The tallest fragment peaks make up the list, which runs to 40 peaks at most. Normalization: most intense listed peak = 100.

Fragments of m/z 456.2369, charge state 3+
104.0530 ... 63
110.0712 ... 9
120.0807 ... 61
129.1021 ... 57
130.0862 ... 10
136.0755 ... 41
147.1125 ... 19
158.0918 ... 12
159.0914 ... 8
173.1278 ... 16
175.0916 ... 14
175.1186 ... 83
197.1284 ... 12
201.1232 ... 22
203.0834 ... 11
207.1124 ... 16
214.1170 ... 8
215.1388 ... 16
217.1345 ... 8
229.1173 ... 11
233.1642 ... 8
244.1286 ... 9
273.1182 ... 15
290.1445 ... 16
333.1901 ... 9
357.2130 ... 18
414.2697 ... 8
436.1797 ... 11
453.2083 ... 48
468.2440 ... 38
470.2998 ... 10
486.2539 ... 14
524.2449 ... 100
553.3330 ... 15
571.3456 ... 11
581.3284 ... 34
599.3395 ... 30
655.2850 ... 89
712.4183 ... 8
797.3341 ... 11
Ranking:
- EIKDILMAYDR [very likely]
Modified residues: none; Calculated monoisotopic mass: 1365.6962 Da; Explained intensity: 71%; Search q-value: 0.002; Protein match: PDZ domain-containing protein (PCOR1329_LOCUS12230, A0ABN9QIG8); Precursor neutral mass: 1365.689 Da
Explained peaks:
imm M 104.05
imm Y 136.08
y1-NH3 158.09
y1 175.12
int. DI-CO 201.12
int. MA 203.08
a2 215.14
int. DI 229.12
int. KD 244.13
y2-NH3 273.12
y2 290.14
int. IKD 357.21
y3-NH3 436.18
y3 453.21
b4-H2O 468.24
int. IKDI 470.30
b4 486.25
y4 524.24
a5 571.35
b5-H2O 581.33
b5 599.34
y5 655.29
b6 712.42

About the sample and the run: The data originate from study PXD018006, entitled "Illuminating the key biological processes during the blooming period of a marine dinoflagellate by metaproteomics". The sample under study is from Prorocentrum donghaiense. Recorded for this sample: material: cells (field phytoplankton); setting: coastal sea, dinoflagellate bloom area; extract: tryptic peptides, high-pH reversed-phase fraction. The peptides come from proteins digested with trypsin. Which instrument and fragmentation? Q Exactive HF and HCD.